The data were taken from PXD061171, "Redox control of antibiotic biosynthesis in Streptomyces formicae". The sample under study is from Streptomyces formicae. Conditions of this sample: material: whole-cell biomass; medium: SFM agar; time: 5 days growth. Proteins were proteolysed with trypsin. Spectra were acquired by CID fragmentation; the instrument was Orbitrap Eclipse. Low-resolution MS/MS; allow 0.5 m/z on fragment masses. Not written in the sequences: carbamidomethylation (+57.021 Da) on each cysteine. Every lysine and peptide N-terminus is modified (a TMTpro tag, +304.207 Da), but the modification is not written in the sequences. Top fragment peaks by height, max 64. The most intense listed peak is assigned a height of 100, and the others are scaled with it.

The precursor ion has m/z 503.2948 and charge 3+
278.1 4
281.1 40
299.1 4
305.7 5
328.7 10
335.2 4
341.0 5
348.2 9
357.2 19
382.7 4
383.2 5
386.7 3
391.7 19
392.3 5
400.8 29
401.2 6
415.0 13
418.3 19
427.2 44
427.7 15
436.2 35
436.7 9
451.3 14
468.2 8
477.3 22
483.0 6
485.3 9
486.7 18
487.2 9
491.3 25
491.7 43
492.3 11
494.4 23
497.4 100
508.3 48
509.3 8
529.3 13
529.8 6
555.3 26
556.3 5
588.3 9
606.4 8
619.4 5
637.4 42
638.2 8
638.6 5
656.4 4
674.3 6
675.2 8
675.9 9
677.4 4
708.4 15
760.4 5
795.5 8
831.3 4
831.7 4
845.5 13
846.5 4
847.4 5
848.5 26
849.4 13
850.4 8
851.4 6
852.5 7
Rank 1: LHTGSAEGK, probability 0.99
Backbone bonds with an ion: 8 of 8
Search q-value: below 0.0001
From protein: Cell envelope-associated transcriptional attenuator LytR-CpsA-Psr (KY5_3213, A0A291Q945)
Precursor neutral mass: 1506.863 Da
Residues the ladder does not order: none
Peak annotations: 278.1 [b2^2+]; 328.7 [b3^2+]; 348.2 [b4-H2O^2+]; 357.2 [b4^2+]; 391.7 [b5-H2O^2+]; 400.8 [b5^2+]; 418.3 [b1]; 427.2 [y6^2+ or b6-H2O^2+]; 436.2 [b6^2+]; 451.3 [y1]; 477.3 [y7^2+]; 491.3 [y2-NH3]; 491.7 [b7-H2O^2+]; 497.4 [prec-H2O^3+]; 508.3 [y2]; 509.3 [y2 isotope]; 529.3 [b8^2+]; 555.3 [b2]; 556.3 [b2 isotope]; 619.4 [y3-H2O]; 637.4 [y3]; 638.2 [y3 isotope]; 656.4 [b3]; 708.4 [y4]; 795.5 [y5]; 852.5 [y6]